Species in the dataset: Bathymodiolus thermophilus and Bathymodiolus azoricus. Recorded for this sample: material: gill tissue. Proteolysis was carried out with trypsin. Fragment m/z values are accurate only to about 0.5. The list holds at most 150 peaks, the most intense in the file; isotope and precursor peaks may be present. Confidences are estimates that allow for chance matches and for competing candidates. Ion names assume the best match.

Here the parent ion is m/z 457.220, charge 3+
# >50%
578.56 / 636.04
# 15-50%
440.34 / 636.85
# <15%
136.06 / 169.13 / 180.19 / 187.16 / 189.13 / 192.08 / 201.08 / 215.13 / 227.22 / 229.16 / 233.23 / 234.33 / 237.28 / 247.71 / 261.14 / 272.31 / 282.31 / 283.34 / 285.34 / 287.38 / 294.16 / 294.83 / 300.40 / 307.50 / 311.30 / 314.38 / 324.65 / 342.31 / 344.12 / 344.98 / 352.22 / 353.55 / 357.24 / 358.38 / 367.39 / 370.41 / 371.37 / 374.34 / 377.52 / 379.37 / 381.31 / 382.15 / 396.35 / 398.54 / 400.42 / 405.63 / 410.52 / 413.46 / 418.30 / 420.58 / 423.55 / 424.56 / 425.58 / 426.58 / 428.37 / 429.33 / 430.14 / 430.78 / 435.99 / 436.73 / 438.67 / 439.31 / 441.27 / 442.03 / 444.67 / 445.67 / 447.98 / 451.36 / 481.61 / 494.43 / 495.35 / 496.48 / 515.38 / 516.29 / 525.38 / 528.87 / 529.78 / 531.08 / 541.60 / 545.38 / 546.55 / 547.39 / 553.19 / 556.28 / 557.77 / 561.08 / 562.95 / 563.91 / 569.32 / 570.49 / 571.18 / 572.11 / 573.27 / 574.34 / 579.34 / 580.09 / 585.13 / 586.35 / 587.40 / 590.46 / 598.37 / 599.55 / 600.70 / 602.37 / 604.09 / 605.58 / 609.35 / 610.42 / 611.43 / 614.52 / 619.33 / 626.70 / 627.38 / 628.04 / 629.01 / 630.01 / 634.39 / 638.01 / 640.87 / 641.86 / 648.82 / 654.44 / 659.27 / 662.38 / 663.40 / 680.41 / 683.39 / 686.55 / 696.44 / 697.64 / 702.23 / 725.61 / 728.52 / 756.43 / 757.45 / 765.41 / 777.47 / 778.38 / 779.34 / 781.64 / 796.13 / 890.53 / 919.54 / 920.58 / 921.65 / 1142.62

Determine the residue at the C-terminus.
Lysine (K)

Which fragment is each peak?
494.43	y4
609.35	y5 +D
919.54	y7 +YF
528.87	y8^2 +H
578.56	y9^2 +V
636.04	y10^2 +D
215.13	b2 +VD
438.67	b7^2
187.16	a2
495.35	y4 isotope
610.42	y5 isotope

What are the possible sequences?
VDVHYFDLM(+15.99)SK (almost certain)